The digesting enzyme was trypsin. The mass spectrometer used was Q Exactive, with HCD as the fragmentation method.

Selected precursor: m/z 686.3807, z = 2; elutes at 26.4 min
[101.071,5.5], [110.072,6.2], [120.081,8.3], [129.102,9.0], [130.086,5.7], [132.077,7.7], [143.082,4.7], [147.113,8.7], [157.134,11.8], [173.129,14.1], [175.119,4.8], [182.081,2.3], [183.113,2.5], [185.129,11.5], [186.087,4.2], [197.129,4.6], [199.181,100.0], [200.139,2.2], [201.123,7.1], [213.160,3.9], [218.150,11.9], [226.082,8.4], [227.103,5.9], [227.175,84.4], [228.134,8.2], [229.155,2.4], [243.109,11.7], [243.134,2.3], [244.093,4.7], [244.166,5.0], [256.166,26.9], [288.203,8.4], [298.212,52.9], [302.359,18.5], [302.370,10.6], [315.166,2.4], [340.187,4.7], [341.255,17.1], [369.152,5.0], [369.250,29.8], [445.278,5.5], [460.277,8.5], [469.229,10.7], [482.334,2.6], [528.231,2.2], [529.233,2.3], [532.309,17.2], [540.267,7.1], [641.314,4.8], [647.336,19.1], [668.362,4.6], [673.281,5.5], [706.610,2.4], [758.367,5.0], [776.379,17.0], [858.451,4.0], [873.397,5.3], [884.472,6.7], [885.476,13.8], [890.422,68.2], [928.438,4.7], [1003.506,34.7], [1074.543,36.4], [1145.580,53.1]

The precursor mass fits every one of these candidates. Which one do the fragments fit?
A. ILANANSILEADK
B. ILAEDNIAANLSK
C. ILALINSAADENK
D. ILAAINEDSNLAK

Choice D (ILAAINEDSNLAK).

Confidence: secure, 99%
Ion assignments:
147.113	y1
218.150	y2
445.278	y4
532.309	y5
647.336	y6
776.379	y7
890.422	y8
1003.506	y9
1074.543	y10
1145.580	y11
227.175	b2
298.212	b3
369.250	b4
482.334	b5
129.102	y1-H2O
130.086	y1-NH3
200.139	y2-H2O
201.123	y2-NH3
315.166	y6-H2O++
758.367	y7-H2O
873.397	y8-NH3
199.181	a2
341.255	a4
143.082	AA internal
157.134	LA-CO internal
185.129	LA internal
226.082	NE-H2O internal
228.134	IN internal
244.093	NE internal
256.166	LAA internal